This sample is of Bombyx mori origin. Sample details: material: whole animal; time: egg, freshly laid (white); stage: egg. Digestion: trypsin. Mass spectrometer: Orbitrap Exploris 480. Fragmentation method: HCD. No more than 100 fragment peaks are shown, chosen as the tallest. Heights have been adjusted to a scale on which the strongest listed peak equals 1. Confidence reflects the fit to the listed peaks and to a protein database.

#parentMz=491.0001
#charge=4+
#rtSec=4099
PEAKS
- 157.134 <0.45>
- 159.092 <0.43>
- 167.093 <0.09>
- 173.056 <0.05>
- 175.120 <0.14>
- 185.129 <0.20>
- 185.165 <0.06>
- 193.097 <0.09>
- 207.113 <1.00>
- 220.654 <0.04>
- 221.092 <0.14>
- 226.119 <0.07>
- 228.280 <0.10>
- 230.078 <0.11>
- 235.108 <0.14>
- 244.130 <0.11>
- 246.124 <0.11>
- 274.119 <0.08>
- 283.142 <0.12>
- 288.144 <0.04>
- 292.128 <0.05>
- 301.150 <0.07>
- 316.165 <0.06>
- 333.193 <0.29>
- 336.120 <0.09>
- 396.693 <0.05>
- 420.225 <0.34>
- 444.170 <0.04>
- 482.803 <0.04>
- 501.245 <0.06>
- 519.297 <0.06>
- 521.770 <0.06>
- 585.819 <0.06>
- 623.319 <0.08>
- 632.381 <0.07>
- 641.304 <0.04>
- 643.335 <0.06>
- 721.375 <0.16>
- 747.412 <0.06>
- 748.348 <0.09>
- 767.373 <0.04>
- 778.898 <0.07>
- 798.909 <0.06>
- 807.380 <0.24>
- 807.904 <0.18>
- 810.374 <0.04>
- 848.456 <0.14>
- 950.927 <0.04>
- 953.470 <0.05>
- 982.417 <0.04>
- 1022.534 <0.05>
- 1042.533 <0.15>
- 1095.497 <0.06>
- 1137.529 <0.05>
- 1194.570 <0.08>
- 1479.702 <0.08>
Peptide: IAYGDGVDKH(cam)TDLVSWK (highly likely)
Molecular formula: C88H133N23O28
Precursor mass error: +1.1 ppm
Bond coverage: 12 of 16
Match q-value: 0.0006
Organism: Bombyx mori
Measured neutral mass: 1959.971 Da
Order taken from the database: I1-A2, Y3-G4, G6-V7, W16-K17
Fragment assignments:
mz,ion
157.134,a2
159.092,imm(W)
185.129,b2
230.078,int. GDG
292.128,int. AYG
316.165,y2-NH3
333.193,y2
336.120,int. YGD
420.225,y3
519.297,y4
521.770,y8(2+)
585.819,y9(2+)
632.381,y5
643.335,y10(2+)
721.375,y12(2+)
747.412,y6
778.898,y13(2+)
848.456,y7
1042.533,y8